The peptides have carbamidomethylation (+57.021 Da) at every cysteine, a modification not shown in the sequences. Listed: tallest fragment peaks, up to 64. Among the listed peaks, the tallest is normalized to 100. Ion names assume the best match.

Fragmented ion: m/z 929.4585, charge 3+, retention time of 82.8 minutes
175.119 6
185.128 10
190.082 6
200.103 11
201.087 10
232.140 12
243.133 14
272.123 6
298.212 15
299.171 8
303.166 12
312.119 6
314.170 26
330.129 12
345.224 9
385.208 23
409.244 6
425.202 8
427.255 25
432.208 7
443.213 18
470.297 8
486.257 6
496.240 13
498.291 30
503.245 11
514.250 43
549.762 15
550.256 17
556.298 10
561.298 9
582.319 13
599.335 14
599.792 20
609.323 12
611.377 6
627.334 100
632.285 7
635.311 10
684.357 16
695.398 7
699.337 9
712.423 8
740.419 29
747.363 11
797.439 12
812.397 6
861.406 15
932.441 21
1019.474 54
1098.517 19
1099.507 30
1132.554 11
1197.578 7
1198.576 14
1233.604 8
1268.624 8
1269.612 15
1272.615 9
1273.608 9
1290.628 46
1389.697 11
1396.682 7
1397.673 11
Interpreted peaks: 175.119 -> y1, 232.140 -> y2, 299.171 -> VAQ internal, 330.129 -> VN[Deamidated]D internal, 345.224 -> y3, 550.256 -> b11^2, 561.298 -> y5, 599.792 -> b12^2, 635.311 -> b13^2, 699.337 -> b14^2, 747.363 -> y7, 812.397 -> b8, 861.406 -> y8, 932.441 -> y9, 1019.474 -> y10, 1099.507 -> b11, 1132.554 -> y11, 1198.576 -> b12, 1233.604 -> y12, 1269.612 -> b13, 1272.615 -> y13-H2O, 1273.608 -> y13-NH3, 1290.628 -> y13, 1389.697 -> y14, 1397.673 -> b14
Peptide candidates:
#1 AASRPVN[Deamidated]DSAEVAQVGTISANGESEIGR | strong
Modifications: deamidation on N7
Chemical formula: C113H188N36O46
Monoisotopic mass: 2785.3478 Da
Intensity explained: 39%
Backbone bonds with an ion: 16 of 27
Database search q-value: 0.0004
From protein: Chaperonin GroEL (groEL, Q5LV15)
Position in protein: 133-160
Taxon: Ruegeria pomeroyi
Observed mass: 2785.354 Da
Order taken from the database: A1-D8, S9-E11, G22-E23, S24-E25

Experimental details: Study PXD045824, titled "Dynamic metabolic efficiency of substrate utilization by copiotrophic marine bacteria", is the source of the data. Species in the dataset: Alteromonas macleodii and Ruegeria pomeroyi DSS-3. Sample details: strain: DSS-3; material: cells; medium: acetate. The digesting enzyme was trypsin. Analysis was carried out on Orbitrap Fusion.